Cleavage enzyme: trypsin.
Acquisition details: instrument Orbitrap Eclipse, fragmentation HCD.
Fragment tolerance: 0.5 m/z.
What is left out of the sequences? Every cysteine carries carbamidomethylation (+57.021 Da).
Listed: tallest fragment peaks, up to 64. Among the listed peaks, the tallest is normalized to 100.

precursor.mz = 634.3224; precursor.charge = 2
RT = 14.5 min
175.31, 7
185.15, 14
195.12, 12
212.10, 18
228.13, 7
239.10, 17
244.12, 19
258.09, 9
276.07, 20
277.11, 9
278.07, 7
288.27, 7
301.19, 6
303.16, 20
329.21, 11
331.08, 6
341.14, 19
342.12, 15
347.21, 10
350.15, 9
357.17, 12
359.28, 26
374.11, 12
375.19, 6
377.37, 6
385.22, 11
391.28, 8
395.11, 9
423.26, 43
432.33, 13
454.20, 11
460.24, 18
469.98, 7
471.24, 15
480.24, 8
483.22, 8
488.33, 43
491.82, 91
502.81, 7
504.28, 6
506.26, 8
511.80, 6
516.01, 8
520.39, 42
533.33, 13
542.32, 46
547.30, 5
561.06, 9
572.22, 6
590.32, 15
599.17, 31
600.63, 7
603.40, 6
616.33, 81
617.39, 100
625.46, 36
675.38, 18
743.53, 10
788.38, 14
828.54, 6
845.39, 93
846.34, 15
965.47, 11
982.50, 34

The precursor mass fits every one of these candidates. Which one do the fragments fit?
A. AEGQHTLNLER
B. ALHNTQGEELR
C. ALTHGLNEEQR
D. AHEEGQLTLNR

ALTHGLNEEQR, candidate C.

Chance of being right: 99%
Ion assignments: 175.31 (y1) | 303.16 (y2) | 432.33 (y3) | 675.38 (y5) | 788.38 (y6) | 845.39 (y7) | 982.50 (y8) | 491.82 (y8(2+)) | 542.32 (y9(2+)) | 599.17 (y10(2+)) | 185.15 (b2) | 423.26 (b4) | 480.24 (b5) | 965.47 (b9) | 547.30 (b10(2+)) | 828.54 (y7-NH3) | 625.46 (p-H2O(2+)) | 846.34 (y7 isotope)